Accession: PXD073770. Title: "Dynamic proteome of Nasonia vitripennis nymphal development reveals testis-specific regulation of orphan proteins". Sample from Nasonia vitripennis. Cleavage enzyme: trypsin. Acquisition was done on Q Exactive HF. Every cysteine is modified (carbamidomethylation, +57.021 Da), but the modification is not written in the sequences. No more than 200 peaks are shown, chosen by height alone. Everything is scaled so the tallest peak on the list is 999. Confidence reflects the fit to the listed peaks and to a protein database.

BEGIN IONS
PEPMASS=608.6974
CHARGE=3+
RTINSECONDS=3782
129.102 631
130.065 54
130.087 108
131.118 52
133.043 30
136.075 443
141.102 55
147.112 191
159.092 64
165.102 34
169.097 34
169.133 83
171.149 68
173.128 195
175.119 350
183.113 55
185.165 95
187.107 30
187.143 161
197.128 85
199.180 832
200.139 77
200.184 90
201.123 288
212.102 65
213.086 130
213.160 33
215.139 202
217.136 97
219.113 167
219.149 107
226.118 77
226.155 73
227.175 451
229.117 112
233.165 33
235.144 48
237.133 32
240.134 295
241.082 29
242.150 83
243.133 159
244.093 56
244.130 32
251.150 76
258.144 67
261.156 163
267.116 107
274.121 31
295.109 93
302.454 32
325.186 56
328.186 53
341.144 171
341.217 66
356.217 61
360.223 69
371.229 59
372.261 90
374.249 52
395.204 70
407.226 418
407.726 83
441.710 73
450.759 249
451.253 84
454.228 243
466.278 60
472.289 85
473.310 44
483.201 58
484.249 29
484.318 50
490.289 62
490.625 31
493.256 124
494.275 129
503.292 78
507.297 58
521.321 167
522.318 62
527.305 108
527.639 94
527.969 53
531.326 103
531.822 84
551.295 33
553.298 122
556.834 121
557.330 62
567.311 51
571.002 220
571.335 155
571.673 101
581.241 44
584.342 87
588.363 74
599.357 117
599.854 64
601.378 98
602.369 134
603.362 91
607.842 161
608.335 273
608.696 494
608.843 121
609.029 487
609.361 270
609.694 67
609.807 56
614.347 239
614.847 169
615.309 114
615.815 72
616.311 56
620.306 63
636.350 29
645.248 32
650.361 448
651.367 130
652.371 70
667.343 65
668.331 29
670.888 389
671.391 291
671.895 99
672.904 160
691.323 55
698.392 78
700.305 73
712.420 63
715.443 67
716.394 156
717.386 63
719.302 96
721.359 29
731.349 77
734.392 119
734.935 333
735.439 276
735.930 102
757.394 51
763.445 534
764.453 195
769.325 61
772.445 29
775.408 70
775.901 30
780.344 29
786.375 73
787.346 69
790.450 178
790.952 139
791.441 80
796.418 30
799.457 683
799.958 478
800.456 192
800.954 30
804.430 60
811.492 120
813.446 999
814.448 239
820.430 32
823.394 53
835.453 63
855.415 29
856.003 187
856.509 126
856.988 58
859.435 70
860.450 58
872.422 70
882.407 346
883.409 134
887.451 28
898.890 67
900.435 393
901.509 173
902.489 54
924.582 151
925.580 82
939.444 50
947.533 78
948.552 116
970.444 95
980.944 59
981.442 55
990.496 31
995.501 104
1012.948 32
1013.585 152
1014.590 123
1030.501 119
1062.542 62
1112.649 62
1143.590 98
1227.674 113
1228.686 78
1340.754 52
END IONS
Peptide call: ILEKIDVLHLEFAKR
Confidence: 99%
Mods: none; Calculated mass: 1823.0669 Da; Precursor error: +1.9 ppm; Share of listed intensity explained: 42%; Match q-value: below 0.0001; Residues the ladder does not order: A13-K14
Peak annotations: a(2) at 199.180, y(13)^2 at 799.457, y(6) at 763.445, parent^3 at 608.696, parent^3 M+1 at 609.029, y(13)^2 M+1 at 799.958, b(2) at 227.175, y(5) at 650.361, y(11)^2 at 670.888, y(1) at 175.119, y(12)^2 at 734.935, y(11)^2 M+1 at 671.391, y(12)^2 M+1 at 735.439, parent^3 M+2 at 609.361, y(7)^2 at 450.759, y(10)^2 at 614.347, y(14)^3 at 571.002, y(6) M+1 at 764.453, y(13)^2 M+2 at 800.456, y(14)^2 at 856.003, y(13)-H2O^2 at 790.450, y(10)^2 M+1 at 614.847, y(4) at 521.321, y(14)^3 M+1 at 571.335, y(8) at 1013.585, b(8) at 924.582, y(13)-H2O^2 M+1 at 790.952, y(5) M+1 at 651.367, y(14)^2 M+1 at 856.509, y(8) M+1 at 1014.590, y(9)^2 at 556.834, b(7) at 811.492, y(10) at 1227.674, b(9)^2 at 531.326, y(14)^3 M+2 at 571.673, y(11)^2 M+2 at 671.895, a(2) M+1 at 200.184, b(8) M+1 at 925.580, y(10) M+1 at 1228.686, y(5) M+2 at 652.371, parent^3 M+3 at 609.694, b(6) at 712.420, y(12)^3 at 490.289, b(9)-H2O^2 at 522.318, y(9) at 1112.649, b(3) at 356.217, int. LEK at 371.229, y(8)^2 at 507.297, int. IDV at 328.186, y(11) at 1340.754, y(3) at 374.249, b(4) at 484.318, y(12)^3 M+1 at 490.625, y(13)^2 M+3 at 800.954
Likely also present: LSGHVGFDSLPDQLVNK [z=3] - y(1) at 147.112, b(2) at 201.123, b(3) at 258.144, y(2) at 261.156, y(3) at 360.223, b(4) at 395.204, y(4) at 473.310, b(5) at 494.275, b(6) at 551.295, y(6) at 716.394, y(7) at 813.446